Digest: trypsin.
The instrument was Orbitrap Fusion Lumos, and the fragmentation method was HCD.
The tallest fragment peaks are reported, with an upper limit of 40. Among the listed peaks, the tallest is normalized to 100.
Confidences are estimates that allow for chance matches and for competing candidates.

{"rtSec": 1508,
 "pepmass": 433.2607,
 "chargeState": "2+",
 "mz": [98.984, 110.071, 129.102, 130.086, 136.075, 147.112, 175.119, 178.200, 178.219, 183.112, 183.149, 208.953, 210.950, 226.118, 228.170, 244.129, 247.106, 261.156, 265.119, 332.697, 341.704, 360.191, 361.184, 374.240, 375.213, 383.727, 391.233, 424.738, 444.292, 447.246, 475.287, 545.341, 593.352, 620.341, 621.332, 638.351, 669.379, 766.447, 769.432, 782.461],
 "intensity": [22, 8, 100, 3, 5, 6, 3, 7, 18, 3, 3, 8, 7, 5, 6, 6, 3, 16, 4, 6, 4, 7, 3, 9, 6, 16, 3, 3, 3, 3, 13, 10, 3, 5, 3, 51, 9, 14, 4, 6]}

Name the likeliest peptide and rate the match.
VKYTLNK
Estimated probability: 99%

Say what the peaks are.
147.112  y1
261.156  y2
374.240  y3
475.287  y4
638.351  y5
766.447  y6
383.727  y6(2+)
228.170  b2
391.233  b3
129.102  y1-H2O
130.086  y1-NH3
244.129  y2-NH3
620.341  y5-H2O
375.213  y6-NH3(2+)
136.075  imm Y

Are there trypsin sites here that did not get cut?
Yes, 1: after K2.

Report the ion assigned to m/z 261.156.
At m/z 261.156 the ion is y2, which denotes the last 2 residues (NK), charge 1+.

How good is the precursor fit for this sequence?
The deviation from the calculated m/z of 433.2607 is -0.1 ppm.